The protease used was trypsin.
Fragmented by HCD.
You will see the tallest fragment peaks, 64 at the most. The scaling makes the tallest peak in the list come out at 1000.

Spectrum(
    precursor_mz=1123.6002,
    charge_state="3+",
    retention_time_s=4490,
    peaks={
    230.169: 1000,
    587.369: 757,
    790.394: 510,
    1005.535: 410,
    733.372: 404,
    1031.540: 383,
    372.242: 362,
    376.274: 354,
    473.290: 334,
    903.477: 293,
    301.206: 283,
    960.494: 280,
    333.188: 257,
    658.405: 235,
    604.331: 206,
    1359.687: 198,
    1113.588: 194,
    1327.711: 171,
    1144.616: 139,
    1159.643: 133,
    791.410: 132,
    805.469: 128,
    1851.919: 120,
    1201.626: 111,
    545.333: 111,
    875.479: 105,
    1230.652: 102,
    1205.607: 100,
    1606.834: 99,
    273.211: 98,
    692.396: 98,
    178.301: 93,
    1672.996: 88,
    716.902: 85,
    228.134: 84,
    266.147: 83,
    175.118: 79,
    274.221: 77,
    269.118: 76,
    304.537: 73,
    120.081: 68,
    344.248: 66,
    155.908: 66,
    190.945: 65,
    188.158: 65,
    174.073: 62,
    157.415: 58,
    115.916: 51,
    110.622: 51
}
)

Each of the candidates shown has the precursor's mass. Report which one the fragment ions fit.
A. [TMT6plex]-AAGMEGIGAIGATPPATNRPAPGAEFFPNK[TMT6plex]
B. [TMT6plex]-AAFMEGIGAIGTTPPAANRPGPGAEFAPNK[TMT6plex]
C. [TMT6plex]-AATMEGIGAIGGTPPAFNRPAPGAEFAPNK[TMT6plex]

Answer: C

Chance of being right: 98%
Labelled peaks:
y1: 376.27
y3: 587.37
y4: 658.41
y5: 805.47
y10: 1230.65
y11: 1327.71
y17 2+: 1005.54
b1: 301.21
b2: 372.24
b3: 473.29
b4: 604.33
b5: 733.37
b6: 790.39
b7: 903.48
b8: 960.49
b9: 1031.54
b10: 1144.62
b11: 1201.63
b16-H2O: 1606.83
a1: 273.21
a2: 344.25
a7: 875.48
internal-GIG: 228.13
internal-PPA: 266.15
imm(F): 120.08
cleaved tag: 230.17